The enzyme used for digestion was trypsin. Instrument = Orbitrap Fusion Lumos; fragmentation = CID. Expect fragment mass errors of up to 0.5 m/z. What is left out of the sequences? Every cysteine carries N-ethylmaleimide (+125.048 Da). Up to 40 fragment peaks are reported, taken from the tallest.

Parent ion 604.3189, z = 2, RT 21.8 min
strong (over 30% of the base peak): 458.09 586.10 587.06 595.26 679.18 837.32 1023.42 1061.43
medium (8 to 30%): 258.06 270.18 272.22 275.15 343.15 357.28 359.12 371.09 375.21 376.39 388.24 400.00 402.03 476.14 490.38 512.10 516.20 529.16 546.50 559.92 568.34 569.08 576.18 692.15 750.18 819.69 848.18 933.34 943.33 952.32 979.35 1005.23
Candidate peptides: {"AIADSAYQIQK": 0.99}
Modified residues: none
Elemental formula: C53H86N14O18
Mass error: -1.0 ppm
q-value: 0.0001
Observed mass: 1206.623 Da
Order taken from the database: A1-I2
Fragment annotation: 258.06 y2-NH3; 275.15 y2; 343.15 a4; 371.09 b4; 388.24 y3; 458.09 b5; 512.10 y9^2+ or b6-NH3; 516.20 y4; 529.16 b6; 595.26 prec-H2O^2+; 679.18 y5; 692.15 b7; 750.18 y6; 837.32 y7; 933.34 b9; 952.32 y8; 1023.42 y9; 1061.43 b10